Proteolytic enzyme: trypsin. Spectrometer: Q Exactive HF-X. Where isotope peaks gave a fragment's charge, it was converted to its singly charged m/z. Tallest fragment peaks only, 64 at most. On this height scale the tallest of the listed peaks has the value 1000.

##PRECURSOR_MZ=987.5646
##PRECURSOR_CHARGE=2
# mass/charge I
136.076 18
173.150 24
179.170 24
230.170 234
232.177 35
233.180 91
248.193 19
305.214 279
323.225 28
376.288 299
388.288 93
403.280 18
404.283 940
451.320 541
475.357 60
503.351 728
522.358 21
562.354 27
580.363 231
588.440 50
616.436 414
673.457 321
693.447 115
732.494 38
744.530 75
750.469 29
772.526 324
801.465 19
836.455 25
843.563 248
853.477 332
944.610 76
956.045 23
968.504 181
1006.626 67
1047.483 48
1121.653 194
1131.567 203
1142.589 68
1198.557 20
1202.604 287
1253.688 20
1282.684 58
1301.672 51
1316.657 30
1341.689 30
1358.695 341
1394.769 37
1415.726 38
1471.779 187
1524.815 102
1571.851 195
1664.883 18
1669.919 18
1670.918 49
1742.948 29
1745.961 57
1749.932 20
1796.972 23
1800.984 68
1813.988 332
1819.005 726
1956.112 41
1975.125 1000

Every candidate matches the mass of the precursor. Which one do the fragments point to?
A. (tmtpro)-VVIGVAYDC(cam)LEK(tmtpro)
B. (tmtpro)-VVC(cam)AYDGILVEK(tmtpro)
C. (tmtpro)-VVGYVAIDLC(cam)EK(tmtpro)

Candidate A. Match counts for b and y ions: 19 for A, 6 for B and 10 for C.

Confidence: 99%
Matched peaks: {"Imm-Y": 136.08, "whole tag": 305.21, "a1": 376.29, "b1": 404.28, "y1": 451.32, "a2": 475.36, "b2": 503.35, "y2-H2O": 562.35, "y2": 580.36, "a3": 588.44, "b3": 616.44, "b4": 673.46, "y3": 693.45, "a5": 744.53, "b5": 772.53, "y4-NH3": 836.46, "b6": 843.56, "y4": 853.48, "y5": 968.50, "b7": 1006.63, "b8": 1121.65, "y6": 1131.57, "y7": 1202.60, "y8": 1301.67, "y9": 1358.70, "b10": 1394.77, "y10": 1471.78}